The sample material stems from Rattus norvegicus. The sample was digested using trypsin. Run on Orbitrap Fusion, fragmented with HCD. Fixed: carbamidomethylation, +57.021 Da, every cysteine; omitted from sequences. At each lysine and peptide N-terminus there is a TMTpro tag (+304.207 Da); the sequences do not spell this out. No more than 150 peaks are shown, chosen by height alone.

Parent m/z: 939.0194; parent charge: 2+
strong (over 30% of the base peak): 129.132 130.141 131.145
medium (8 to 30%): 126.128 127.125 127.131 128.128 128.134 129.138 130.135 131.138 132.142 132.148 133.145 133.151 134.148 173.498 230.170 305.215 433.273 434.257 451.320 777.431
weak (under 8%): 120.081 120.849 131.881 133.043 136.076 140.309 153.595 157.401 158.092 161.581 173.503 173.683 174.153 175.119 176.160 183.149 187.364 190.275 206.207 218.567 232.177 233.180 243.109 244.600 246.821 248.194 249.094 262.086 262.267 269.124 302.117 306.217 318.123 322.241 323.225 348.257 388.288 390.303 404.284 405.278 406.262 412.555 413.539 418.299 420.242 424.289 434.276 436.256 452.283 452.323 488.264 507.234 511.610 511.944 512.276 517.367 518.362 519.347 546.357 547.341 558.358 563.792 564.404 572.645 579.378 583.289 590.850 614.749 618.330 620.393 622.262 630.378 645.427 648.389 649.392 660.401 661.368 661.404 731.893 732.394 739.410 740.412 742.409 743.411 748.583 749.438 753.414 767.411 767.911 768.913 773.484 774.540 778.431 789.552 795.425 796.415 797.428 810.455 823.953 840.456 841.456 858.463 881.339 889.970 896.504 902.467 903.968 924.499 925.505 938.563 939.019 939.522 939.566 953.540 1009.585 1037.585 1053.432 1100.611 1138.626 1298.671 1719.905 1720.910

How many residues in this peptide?
Residue count: 10.

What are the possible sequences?
1. ELTEFLTCQK (confidence 99%)

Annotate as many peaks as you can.
m/z 451.320: y1
m/z 579.378: y2
m/z 739.410: y3
m/z 840.456: y4
m/z 953.540: y5
m/z 1100.611: y6
m/z 434.257: b1
m/z 547.341: b2
m/z 648.389: b3
m/z 777.431: b4
m/z 924.499: b5
m/z 1037.585: b6
m/z 1138.626: b7
m/z 1298.671: b8
m/z 630.378: b3-18
m/z 406.262: a1
m/z 519.347: a2
m/z 620.393: a3
m/z 749.438: a4
m/z 896.504: a5
m/z 1009.585: a6
m/z 939.019: p(2+)
m/z 120.081: F immonium
m/z 133.043: C(cam) immonium
m/z 305.215: intact tag
m/z 126.128: reporter ion
m/z 127.125: reporter ion
m/z 127.131: reporter ion
m/z 128.128: reporter ion
m/z 128.134: reporter ion
m/z 129.132: reporter ion
m/z 129.138: reporter ion
m/z 130.135: reporter ion
m/z 130.141: reporter ion
m/z 131.138: reporter ion
m/z 131.145: reporter ion
m/z 132.142: reporter ion
m/z 132.148: reporter ion
m/z 133.145: reporter ion
m/z 133.151: reporter ion
m/z 134.148: reporter ion
m/z 306.217: intact tag isotope
m/z 452.323: y1 isotope
m/z 649.392: b3 isotope
m/z 740.412: y3 isotope
m/z 778.431: b4 isotope
m/z 841.456: y4 isotope
m/z 925.505: b5 isotope
m/z 939.522: p(2+) isotope

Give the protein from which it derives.
Protein S100 (S100z, A0ABK0LJT5), residues 41 to 50.